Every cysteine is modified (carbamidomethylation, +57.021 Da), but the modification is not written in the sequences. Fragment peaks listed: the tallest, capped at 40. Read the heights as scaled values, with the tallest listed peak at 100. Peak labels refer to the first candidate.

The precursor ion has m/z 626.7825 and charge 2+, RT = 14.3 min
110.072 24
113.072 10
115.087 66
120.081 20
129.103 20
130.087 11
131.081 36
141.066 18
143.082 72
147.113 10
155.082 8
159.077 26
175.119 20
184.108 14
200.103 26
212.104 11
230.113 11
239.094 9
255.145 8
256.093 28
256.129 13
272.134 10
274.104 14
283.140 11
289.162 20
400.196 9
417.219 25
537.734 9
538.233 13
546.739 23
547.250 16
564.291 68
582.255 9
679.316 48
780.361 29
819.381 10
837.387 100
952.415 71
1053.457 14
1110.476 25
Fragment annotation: 175.12 is y1 | 289.16 is y2 | 417.22 is y3 | 564.29 is y4 | 679.32 is y5 | 780.36 is y6 | 837.39 is y7 | 952.42 is y8 | 1053.46 is y9 | 1110.48 is y10 | 143.08 is b2 | 200.10 is b3 | 272.13 is y2-NH3 | 400.20 is y3-NH3 | 819.38 is y7-H2O | 546.74 is y10-H2O^2 | 582.26 is y11-H2O^2 | 283.14 is b4-H2O | 115.09 is a2 | 131.08 is internal GT-CO | 141.07 is internal GT-H2O | 159.08 is internal GT | 212.10 is internal AGT-H2O | 230.11 is internal AGT | 256.09 is internal GTD-H2O | 274.10 is internal GTD | 120.08 is imm(F)
Top candidate: AAGTDGTDFQNR [99%]
Formula: C50H77N17O21 | Precursor error: +2.0 ppm | Precursor neutral mass: 1251.550 Da | Order taken from the database: none

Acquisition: Enzyme used for proteolysis: trypsin. The experiment used HCD for fragmentation.